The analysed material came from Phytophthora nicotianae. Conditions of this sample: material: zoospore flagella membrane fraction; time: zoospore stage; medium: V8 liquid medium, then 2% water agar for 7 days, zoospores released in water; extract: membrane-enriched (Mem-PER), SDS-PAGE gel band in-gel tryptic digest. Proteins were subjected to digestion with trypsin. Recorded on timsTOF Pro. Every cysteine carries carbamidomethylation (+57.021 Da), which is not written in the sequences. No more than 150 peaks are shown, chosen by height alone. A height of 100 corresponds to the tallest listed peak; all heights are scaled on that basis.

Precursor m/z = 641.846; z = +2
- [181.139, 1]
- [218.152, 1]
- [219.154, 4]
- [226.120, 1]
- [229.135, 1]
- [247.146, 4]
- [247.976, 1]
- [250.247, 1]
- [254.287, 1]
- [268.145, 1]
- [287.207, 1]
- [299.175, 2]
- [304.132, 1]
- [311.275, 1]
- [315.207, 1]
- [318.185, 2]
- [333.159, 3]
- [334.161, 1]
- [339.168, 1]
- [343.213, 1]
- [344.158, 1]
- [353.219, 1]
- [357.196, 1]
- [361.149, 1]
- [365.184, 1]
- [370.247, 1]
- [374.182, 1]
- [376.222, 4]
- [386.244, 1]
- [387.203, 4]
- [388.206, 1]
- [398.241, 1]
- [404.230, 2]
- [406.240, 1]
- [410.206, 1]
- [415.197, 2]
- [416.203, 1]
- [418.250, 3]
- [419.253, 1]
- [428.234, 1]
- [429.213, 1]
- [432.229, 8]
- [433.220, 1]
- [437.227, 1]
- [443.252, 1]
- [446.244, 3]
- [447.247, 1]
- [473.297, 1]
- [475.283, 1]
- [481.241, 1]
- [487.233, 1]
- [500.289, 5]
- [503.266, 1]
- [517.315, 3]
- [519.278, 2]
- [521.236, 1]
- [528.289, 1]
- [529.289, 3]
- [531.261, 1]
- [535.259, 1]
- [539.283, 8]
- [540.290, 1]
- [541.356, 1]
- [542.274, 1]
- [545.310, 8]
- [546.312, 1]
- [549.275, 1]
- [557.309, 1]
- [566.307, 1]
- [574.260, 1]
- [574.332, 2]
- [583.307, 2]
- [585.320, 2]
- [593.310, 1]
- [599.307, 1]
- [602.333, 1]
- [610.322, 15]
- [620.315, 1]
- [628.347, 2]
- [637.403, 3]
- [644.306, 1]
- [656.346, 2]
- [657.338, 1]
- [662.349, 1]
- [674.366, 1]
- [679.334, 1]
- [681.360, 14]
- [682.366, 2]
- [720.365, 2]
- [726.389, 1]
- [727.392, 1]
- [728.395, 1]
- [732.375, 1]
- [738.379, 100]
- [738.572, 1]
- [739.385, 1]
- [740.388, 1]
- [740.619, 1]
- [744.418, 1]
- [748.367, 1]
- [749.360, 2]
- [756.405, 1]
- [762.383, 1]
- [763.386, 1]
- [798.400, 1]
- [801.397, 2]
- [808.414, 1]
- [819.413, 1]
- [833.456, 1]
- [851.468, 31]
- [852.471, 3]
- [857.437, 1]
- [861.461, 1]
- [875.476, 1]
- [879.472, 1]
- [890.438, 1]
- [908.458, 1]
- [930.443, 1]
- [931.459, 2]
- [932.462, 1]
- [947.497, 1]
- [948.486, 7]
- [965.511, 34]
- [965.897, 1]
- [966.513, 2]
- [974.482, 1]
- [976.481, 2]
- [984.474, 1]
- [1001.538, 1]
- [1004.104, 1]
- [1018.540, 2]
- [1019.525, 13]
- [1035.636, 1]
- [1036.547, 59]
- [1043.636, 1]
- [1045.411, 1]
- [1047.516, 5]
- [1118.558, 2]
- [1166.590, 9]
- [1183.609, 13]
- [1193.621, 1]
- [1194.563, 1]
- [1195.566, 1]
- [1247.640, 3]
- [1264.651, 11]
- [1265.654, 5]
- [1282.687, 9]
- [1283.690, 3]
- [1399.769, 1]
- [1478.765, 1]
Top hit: VFANLGAAYGTAK, probability 99%
Mods: none | Intensity explained: 77% | Backbone bonds with an ion: 10 of 12 | Precursor neutral mass: 1281.677 Da
Ion assignments: y(2)+ (218.15), a(2)+ (219.15), b(2)-H2O+ (229.14), b(2)+ (247.15), internal-ANL (299.18), b(3)+ (318.19), internal-FAN (333.16), internal-FAN isotope (334.16), y(4)+ (376.22), a(4)+ (404.23), b(4)-NH3+ (415.20), b(4)-NH3+ isotope (416.20), b(4)+ (432.23), internal-FANL (446.24), internal-FANL isotope (447.25), a(5)+ (517.32), b(5)-NH3+ (528.29), y(5)+ (539.28), y(5)+ isotope (540.29), b(5)+ (545.31), b(5)+ isotope (546.31), y(12)-H2O++ (583.31), b(6)+ (602.33), y(6)+ (610.32), b(7)-NH3+ (656.35), y(7)+ (681.36), y(7)+ isotope (682.37), y(8)-H2O+ (720.37), b(8)-H2O+ (726.39), b(8)-NH3+ (727.39), y(8)+ (738.38), y(8)+ isotope (739.39), y(8)+ 2nd isotope (740.39), b(8)+ (744.42), y(9)-H2O+ (833.46), y(9)+ (851.47), y(9)+ isotope (852.47), b(9)-NH3+ (890.44), y(10)-H2O+ (947.50), y(10)-NH3+ (948.49), y(10)+ (965.51), y(10)+ isotope (966.51), y(11)-H2O+ (1018.54), y(11)-NH3+ (1019.53), y(11)+ (1036.55), b(12)-H2O+ (1118.56), y(12)-NH3+ (1166.59), y(12)+ (1183.61), precursor+ (1282.69), precursor+ isotope (1283.69)